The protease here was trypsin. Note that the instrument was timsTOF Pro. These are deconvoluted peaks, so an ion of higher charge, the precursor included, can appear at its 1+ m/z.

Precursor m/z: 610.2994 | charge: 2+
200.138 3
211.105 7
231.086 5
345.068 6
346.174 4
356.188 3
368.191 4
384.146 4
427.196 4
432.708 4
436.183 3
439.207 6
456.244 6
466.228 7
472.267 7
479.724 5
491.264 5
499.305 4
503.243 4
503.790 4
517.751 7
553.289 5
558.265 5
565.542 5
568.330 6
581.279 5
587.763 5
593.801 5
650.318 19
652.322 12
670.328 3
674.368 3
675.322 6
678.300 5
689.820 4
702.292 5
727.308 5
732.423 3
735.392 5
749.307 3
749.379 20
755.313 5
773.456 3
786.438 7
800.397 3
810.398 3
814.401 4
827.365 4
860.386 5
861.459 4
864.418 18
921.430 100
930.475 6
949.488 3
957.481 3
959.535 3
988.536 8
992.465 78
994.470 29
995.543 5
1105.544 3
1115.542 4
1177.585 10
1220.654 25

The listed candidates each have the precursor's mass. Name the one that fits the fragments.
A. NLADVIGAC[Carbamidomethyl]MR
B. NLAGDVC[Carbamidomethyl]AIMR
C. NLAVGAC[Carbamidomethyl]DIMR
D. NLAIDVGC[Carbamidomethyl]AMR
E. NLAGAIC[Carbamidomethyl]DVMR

The answer is B. Matched b and y ions stand at 4 for A, 9 for B, 4 for C, 4 for D and 7 for E.

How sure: 99%
Interpreted peaks:
mz,ion
200.138,a2
211.105,b2-NH3
356.188,b4
432.708,y7 2+
553.289,y10 2+
650.318,y5
749.379,y6
864.418,y7
921.430,y8
992.465,y9
1105.544,y10